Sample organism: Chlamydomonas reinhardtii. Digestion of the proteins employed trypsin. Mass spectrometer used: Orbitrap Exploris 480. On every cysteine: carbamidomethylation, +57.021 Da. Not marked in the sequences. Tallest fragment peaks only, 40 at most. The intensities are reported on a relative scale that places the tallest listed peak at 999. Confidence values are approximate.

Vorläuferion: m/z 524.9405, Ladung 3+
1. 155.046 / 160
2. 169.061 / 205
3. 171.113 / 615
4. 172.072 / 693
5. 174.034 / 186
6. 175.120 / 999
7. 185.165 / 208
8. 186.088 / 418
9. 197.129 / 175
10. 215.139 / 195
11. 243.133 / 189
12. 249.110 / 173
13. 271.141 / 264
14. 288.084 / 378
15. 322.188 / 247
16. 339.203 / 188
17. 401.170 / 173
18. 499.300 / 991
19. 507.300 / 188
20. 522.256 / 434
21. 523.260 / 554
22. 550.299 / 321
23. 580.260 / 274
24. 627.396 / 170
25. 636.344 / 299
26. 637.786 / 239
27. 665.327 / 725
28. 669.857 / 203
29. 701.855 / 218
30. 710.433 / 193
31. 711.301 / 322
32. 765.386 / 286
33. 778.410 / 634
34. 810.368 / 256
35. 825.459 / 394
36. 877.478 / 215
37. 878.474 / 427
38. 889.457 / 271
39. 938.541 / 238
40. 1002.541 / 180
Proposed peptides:
* GLDDGLLDM(ox)KPGGIR (almost certain, 99%)
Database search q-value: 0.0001
From protein: peptidylprolyl isomerase (CHLRE_12g530300v5, A8IW09)
Location: 149-163
Species: Chlamydomonas reinhardtii
Order not shown by the fragments: G1-L2, G5-L6, D8-M9, P11-I14
Peaks accounted for: y1 (175.120) | y5 (499.300) | b2 (171.113) | y8-CH4SO (825.459) | internal DDG (288.084) | y8 (889.457) | y9-CH4SO (938.541) | y13++ (701.855) | y13-CH4SO++ (669.857) | y7-CH4SO (710.433) | y9 (1002.541) | b4 (401.170) | y6 (627.396)